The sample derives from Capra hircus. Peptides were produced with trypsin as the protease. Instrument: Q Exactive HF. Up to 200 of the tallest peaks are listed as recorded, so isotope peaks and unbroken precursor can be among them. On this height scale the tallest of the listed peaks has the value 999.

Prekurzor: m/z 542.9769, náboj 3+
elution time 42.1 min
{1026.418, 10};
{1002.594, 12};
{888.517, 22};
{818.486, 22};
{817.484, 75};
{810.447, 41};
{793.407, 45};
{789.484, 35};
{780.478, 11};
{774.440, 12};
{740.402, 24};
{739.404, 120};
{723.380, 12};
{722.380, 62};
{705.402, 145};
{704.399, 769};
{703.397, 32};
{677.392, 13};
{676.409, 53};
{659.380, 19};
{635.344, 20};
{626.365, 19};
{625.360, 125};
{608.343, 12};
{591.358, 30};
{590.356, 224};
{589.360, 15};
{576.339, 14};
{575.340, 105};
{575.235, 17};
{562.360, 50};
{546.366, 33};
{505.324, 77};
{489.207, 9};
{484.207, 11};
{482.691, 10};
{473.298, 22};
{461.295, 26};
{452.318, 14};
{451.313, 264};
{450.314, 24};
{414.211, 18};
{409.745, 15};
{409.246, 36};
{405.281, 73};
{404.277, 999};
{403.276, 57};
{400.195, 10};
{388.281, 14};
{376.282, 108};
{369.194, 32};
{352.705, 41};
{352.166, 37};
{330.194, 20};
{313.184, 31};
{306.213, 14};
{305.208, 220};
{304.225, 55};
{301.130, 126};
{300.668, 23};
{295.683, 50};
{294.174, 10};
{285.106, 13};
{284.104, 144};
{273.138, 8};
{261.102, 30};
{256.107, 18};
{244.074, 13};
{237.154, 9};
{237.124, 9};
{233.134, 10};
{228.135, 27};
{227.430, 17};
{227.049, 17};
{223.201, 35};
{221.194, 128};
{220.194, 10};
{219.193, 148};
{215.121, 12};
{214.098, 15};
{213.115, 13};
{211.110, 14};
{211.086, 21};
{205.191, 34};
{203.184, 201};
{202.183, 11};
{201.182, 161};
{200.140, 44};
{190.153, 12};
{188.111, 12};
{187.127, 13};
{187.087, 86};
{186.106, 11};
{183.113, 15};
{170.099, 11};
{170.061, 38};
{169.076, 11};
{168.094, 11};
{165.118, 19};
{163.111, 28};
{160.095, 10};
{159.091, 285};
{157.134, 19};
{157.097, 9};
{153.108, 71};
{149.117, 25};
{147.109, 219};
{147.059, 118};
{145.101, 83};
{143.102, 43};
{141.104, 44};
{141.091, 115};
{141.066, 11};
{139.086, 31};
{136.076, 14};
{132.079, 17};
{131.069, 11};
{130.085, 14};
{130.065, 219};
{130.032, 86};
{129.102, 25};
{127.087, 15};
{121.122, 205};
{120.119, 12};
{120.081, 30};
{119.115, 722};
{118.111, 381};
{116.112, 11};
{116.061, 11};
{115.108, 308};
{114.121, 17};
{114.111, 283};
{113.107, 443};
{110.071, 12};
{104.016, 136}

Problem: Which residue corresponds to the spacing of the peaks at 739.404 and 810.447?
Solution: The observed gap, 71.043, agrees with the residue mass of alanine (A), 71.037.

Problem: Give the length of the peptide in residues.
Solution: A total of 8 residues.

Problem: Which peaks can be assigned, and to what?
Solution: y1 451.313, y2 625.360, y2^2 313.184, y3 739.404, y4 810.447, b1 404.277, b2 590.356, b3 704.399, b4 817.484, b5 888.517, y3-17 722.380, y4-17 793.407, a1 376.282, a2 562.360, a3 676.409, a4 789.484, internal-NL-28 200.140, internal-NL 228.135, internal-WN 301.130, internal-WNL 414.211, immonium W 159.091, whole tag 305.208, reporter ion 113.107, reporter ion 114.111, reporter ion 114.121, reporter ion 115.108, reporter ion 116.112, reporter ion 118.111, reporter ion 119.115, reporter ion 120.119, reporter ion 121.122, immonium W 13C 160.095, whole tag 13C 306.213, b1 13C 405.281, y1 13C 452.318, b2 13C 591.358, y2 13C 626.365, b3 13C 705.402, y3-17 13C 723.380, y3 13C 740.402, b4 13C 818.486

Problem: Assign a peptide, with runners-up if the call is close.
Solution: [iTRAQ8plex]-VWNLANC[Propionamide]K[iTRAQ8plex] (prob. 0.90)

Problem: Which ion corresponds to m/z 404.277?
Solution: The ion at m/z 404.277 is b1, corresponding to the first residue (V), charge 1+.